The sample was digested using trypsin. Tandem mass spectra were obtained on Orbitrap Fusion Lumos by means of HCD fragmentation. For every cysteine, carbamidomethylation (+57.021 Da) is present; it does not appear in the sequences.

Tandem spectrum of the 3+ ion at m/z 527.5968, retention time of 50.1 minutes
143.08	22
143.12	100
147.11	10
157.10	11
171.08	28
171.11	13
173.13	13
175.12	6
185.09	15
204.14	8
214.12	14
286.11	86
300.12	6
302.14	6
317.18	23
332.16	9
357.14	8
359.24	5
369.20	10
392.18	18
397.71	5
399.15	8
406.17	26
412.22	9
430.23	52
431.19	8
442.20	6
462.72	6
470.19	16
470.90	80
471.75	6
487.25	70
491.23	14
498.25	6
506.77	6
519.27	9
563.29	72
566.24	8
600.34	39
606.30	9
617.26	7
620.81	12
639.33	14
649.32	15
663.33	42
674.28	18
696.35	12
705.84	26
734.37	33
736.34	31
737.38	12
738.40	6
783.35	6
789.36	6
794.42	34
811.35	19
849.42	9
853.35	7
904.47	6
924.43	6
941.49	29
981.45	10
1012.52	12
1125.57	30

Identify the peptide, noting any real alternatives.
{"GIP[Oxidation]GDP[Oxidation]AFGHLGP[Oxidation]P[Oxidation]GK": "good, 90%"}

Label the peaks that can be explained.
143.08  int P[Oxidation]G-CO
143.12  a2
147.11  y1
157.10  int P[Oxidation]A-CO
171.08  int P[Oxidation]G
171.11  b2
185.09  int P[Oxidation]A
204.14  y2
286.11  int P[Oxidation]GD
300.12  int DP[Oxidation]A
317.18  y3
332.16  int P[Oxidation]AF
357.14  int GDP[Oxidation]A
369.20  y7++
397.71  y8++
399.15  int P[Oxidation]GDP[Oxidation]
412.22  y4-H2O
430.23  y4
470.19  int P[Oxidation]GDP[Oxidation]A
470.90  y14+++
487.25  y5
491.23  b10++
498.25  y10-NH3++
506.77  y10++
563.29  y11++
600.34  y6
617.26  int P[Oxidation]GDP[Oxidation]AF
620.81  y12++
639.33  int P[Oxidation]AFGHL
649.32  y13++
705.84  y14++
794.42  y8
941.49  y9
981.45  b10
1012.52  y10
1125.57  y11